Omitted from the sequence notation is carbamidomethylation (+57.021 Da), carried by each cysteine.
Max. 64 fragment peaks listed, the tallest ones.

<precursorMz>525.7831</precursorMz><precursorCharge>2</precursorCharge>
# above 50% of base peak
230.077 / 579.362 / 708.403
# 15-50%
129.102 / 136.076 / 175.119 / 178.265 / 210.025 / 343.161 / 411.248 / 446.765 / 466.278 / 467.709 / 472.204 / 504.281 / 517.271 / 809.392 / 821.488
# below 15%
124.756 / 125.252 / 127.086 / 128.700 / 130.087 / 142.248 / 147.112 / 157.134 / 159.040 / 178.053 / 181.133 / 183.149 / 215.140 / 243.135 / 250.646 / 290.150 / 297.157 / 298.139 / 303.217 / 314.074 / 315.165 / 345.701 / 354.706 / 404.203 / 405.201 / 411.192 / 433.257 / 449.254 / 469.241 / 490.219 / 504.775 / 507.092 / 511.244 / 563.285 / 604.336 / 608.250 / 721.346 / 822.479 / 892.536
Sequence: (+43.01)-DALEIYKR, probable
Modified residues: carbamylation on the N-terminus; Molecular formula: C46H75N13O15; Precursor mass error: +1.0 ppm; Share of listed intensity explained: 53%; Cleavages seen: 7 of 7; Observed mass: 1049.552 Da; Stretches of unproven order: none
Assigned peaks:
  175.119 y1
  303.217 y2
  466.278 y3
  579.362 y4
  708.403 y5
  354.706 y5(2+)
  821.488 y6
  411.248 y6(2+)
  446.765 y7(2+)
  159.040 b1
  230.077 b2
  343.161 b3
  472.204 b4
  449.254 y3-NH3
  345.701 y5-H2O(2+)
  315.165 a3
  517.271 precursor-NH3(2+)
  215.140 internal LE-CO
  243.135 internal LE
  136.076 imm. Y

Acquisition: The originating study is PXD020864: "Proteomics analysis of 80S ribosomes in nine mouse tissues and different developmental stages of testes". Organism of origin: Mus musculus. Recorded for this sample: material: brain; time: adult; extract: 80S ribosome (monosome) proteins. Proteins were proteolysed with trypsin. Instrument: Orbitrap Fusion Lumos, HCD.